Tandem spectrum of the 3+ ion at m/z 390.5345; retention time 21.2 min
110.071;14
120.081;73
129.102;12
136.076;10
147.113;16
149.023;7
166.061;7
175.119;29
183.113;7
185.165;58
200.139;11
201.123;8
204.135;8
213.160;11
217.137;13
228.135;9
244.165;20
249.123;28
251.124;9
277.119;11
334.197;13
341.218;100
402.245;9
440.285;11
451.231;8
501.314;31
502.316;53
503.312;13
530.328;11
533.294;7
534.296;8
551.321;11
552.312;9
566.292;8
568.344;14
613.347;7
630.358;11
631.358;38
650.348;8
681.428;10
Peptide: THVHMLFER, fairly confident
Modifications: none
Molecular formula: C52H80N16O13S
Monoisotopic mass: 1168.5811 Da
Bond coverage: 2 of 8
Source protein: glucuronosyltransferase (UGT1A6, A0AAA9T4Q6)
Taxon: Bos taurus
Stretches of unproven order: T1-L6, F7-E8
Peak annotations: 175.119 (y1); 451.231 (y3); 110.071 (imm(H)); 120.081 (imm(F))
Looks chimeric with: VIQVPPK, 2+, precursor 390.75. Ions: 147.113 (y1); 213.160 (b2); 244.165 (y2); 341.218 (b3); 440.285 (b4); 568.344 (y5); 681.428 (y6)

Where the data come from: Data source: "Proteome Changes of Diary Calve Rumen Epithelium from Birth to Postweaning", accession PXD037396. organism=Bos taurus. Sample conditions: strain: Holstein; material: rumen epithelium. Protease used: trypsin. These are HCD spectra acquired on Q Exactive HF.